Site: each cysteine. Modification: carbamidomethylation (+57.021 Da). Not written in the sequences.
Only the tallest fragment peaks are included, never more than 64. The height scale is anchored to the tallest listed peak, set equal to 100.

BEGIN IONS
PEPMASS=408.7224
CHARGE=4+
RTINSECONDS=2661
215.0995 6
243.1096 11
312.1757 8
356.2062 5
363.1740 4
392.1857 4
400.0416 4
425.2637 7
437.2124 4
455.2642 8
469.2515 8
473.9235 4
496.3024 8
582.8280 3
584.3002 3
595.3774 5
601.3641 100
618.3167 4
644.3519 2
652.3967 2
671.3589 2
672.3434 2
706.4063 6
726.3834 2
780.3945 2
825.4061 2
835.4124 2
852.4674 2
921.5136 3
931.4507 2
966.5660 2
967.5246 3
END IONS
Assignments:
312.18,y2 +HR
425.26,y3 +I
496.30,y4 +A
595.38,y5 +V
852.47,y7 +QE
473.92,y13³⁺
780.39,b8
706.41,y6-H2O
Best match: DPGKAPVDQEVAIHR (0.90)
Elemental formula: C70H114N22O23
Calculated mass: 1630.8427 Da
Intensity explained: 18%
Bonds covered: 6 of 14
Protein: Small ribosomal subunit protein uS10 (rps20, P23403)
Organism: Xenopus laevis
Measured neutral mass: 1630.860 Da
Order not shown by the fragments: D1-P2, G3-D8, Q9-E10, H14-R15

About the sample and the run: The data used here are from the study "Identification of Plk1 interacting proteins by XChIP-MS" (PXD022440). Organism of origin: Xenopus laevis. The sample: material: chromatin immunoprecipitate from sperm nuclei replicated in egg extract; extract: formaldehyde cross-linked chromatin immunoprecipitation, in-gel tryptic digest. Digestion protease: trypsin. The data come from TripleTOF 4600.